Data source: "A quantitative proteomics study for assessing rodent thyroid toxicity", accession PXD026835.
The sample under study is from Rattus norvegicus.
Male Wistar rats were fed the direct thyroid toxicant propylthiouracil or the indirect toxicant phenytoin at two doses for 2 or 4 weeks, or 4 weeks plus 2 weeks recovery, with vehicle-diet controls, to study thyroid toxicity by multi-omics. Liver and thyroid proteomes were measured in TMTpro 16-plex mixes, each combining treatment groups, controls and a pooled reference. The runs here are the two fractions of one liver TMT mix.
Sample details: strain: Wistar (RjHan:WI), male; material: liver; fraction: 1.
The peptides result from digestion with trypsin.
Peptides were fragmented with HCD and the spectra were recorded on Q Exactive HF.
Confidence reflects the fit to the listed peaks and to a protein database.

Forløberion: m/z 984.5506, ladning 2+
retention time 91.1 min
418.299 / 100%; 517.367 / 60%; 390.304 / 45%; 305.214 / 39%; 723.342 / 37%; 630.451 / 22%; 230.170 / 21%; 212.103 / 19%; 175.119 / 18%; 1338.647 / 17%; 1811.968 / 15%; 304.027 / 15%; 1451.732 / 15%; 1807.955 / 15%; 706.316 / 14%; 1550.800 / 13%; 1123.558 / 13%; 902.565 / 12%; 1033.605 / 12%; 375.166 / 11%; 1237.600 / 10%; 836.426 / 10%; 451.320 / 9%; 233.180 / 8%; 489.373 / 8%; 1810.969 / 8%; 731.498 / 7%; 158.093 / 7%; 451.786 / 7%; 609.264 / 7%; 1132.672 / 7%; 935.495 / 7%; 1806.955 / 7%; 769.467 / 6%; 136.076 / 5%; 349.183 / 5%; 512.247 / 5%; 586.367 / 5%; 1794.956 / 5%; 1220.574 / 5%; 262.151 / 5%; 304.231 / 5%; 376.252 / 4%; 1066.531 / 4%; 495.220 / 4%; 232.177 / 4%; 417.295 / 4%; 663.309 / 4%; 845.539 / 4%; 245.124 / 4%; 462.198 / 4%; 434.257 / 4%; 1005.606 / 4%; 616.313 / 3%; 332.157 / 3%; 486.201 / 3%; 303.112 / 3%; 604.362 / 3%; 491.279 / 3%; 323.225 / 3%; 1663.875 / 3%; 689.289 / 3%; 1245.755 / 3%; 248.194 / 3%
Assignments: 136.076 imm(Y) | 158.093 y1-NH3 | 175.119 y1 | 212.103 int(PN) | 245.124 y2-NH3 | 262.151 y2 | 303.112 int(NGM) | 305.214 tag ion | 332.157 y3-NH3 | 349.183 y3 | 375.166 int(PNY) | 390.304 a1 | 418.299 b1 | 462.198 int(PNYS) | 489.373 a2 | 495.220 y4-NH3 | 512.247 y4 | 517.367 b2 | 609.264 y5-NH3 | 630.451 b3 | 706.316 y6-NH3 | 723.342 y6 | 731.498 b4 | 836.426 y7 | 845.539 b5 | 902.565 b6 | 935.495 y8 | 1005.606 a7 | 1033.605 b7 | 1066.531 y9 | 1123.558 y10 | 1132.672 b8 | 1220.574 y11-NH3 | 1237.600 y11 | 1245.755 b9 | 1338.647 y12 | 1451.732 y13 | 1550.800 y14
Peptide: (tmtpro)-LVITNGMVIPNYSSR
Reliability: almost certain
Formula: C81[13C]7H147N21[15N]2O25S | Theoretical neutral mass: 1967.0835 Da | Precursor error: +1.6 ppm | Matched intensity: 77% | Bonds covered: 13 of 14 | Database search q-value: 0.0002 | Source protein: Urocanate hydratase (Uroc1, D3ZIC2) | Protein positions: 174-188 | Species: Rattus norvegicus | Order taken from the database: P10-N11